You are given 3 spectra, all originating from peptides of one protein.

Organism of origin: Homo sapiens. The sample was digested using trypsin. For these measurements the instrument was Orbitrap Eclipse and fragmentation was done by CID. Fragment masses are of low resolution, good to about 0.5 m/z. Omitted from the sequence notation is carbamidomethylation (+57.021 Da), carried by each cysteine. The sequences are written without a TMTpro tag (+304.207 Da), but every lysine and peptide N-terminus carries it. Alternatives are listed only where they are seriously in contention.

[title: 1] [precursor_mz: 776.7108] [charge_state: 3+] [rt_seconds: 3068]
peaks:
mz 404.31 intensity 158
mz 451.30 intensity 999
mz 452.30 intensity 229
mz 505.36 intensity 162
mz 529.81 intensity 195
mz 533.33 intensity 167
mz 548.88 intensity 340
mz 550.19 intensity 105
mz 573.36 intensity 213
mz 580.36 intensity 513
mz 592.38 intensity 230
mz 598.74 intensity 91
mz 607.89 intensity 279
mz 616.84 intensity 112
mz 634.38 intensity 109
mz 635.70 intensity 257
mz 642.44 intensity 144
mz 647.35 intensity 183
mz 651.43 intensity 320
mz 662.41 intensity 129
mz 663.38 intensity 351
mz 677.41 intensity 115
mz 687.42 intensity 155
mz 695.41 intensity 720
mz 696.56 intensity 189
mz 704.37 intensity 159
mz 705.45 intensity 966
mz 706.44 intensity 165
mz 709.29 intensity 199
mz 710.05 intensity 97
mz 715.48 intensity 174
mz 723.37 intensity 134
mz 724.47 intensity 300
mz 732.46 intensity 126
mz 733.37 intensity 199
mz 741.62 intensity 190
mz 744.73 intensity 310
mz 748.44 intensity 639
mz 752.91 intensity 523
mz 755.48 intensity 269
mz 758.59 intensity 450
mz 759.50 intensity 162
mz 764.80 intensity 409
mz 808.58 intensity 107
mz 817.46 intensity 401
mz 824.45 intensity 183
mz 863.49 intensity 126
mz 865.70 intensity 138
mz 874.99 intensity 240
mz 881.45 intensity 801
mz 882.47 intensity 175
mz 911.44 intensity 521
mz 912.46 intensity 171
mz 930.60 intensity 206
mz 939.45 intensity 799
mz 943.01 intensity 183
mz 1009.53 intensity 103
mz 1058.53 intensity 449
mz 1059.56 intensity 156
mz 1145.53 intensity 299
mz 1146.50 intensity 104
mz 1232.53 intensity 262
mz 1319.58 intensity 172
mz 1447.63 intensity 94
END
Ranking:
  FQDSEFSSSQGEDEK - 0.99
Assignments:
mz,ion
451.30,y1
881.45,y5
695.41,y3 or b3
752.91,b11^2+
911.44,b5
580.36,y2 or b2
1058.53,b6
817.46,y12^2+ or b12^2+
548.88,y7^2+
651.43,b9-H2O^2+
724.47,b10^2+
1145.53,b7
607.89,b8-H2O^2+
1232.53,b8
635.70,y9^2+
874.99,y13^2+ or b13^2+
592.38,y8^2+
573.36,b7^2+
930.60,b14-H2O^2+ or y14-NH3^2+
709.29,y10^2+
824.45,y4
882.47,y5 isotope
715.48,b10-H2O^2+
1319.58,b9
912.46,b5 isotope
505.36,y6^2+
1059.56,b6 isotope
863.49,y5-H2O
677.41,y3-H2O or b3-H2O
616.84,b8^2+
808.58,b12-H2O^2+ or y12-H2O^2+
1146.50,b7 isotope
1009.53,y6
1447.63,b10

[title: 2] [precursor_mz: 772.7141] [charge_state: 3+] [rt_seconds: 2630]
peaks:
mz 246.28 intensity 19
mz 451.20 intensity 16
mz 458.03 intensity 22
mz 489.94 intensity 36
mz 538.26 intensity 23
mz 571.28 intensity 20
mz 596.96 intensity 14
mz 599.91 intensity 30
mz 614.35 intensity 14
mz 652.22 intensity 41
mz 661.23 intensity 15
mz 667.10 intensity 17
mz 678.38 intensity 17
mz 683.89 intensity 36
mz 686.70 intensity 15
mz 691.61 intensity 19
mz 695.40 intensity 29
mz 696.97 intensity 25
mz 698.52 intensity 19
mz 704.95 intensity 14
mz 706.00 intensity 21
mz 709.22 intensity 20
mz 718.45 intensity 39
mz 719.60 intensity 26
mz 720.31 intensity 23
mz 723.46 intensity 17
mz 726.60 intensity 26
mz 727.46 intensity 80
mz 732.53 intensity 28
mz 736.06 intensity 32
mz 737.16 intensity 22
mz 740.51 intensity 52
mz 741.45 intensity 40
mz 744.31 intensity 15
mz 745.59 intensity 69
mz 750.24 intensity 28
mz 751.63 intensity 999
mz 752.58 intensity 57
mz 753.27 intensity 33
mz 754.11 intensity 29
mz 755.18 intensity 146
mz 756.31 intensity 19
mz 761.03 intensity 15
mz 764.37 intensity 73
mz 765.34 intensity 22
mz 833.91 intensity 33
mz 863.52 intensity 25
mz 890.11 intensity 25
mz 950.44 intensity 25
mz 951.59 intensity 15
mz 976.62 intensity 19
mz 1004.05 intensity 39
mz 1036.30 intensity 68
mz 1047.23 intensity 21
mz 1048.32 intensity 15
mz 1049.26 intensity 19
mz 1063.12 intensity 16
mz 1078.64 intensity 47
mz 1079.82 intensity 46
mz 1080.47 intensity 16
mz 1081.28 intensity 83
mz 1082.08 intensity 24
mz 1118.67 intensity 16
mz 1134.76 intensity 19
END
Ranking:
  RPM(ox)SGEYGPASVPEYEAR - 0.99
Assignments:
mz,ion
727.46,b11^2+
764.37,y6
683.89,b10^2+
599.91,b8^2+
863.52,y7
950.44,y8
890.11,b14^2+
538.26,y4
765.34,y6 isotope
951.59,y8 isotope

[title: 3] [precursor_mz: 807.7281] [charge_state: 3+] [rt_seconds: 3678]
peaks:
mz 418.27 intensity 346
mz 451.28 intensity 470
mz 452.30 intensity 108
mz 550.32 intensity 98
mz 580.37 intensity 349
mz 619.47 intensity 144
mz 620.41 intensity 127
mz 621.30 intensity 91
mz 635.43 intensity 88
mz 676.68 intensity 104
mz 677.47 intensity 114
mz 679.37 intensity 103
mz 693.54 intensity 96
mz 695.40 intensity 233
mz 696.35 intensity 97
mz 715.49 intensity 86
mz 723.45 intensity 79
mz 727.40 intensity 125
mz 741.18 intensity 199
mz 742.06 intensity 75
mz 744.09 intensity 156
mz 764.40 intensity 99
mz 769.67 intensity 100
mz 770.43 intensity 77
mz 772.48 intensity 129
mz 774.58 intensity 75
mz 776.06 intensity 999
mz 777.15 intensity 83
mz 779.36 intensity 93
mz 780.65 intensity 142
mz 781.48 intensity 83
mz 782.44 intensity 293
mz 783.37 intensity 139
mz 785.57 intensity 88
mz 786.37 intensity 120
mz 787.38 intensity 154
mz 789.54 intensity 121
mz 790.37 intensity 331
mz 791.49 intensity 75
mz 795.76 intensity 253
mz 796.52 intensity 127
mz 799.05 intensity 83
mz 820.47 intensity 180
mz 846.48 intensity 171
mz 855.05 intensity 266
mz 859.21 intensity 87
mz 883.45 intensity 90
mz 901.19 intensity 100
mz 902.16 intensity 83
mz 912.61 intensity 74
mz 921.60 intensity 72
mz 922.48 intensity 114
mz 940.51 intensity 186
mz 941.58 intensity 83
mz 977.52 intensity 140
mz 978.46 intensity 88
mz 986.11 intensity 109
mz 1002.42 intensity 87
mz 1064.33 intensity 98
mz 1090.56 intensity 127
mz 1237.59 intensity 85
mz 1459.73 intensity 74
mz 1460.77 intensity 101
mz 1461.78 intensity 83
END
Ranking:
  IPDSEMLM(ox)DEGTSDEK - 0.98
Assignments:
mz,ion
451.28,y1
580.37,y2
418.27,b1
782.44,y4
855.05,b13-H2O^2+
695.40,y3
940.51,y6
820.47,b12^2+
846.48,b5
619.47,b8^2+
977.52,b6
783.37,y4 isotope
1090.56,b7
922.48,y6-H2O
986.11,b15^2+
452.30,y1 isotope
764.40,y4-H2O
696.35,y3 isotope
883.45,y5
978.46,b6 isotope
1002.42,y15^2+
1237.59,b8
941.58,y6 isotope
912.61,b14-H2O^2+
921.60,b14^2+

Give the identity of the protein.
Soluble lamin-associated protein of 75 kDa (FAM169A, Q9Y6X4).

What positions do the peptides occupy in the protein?
RPMSGEYGPASVPEYEAR (275-292), FQDSEFSSSQGEDEK (342-356), IPDSEMLMDEGTSDEK (492-507).

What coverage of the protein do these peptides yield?
7% of the protein: 49 of 670 residues.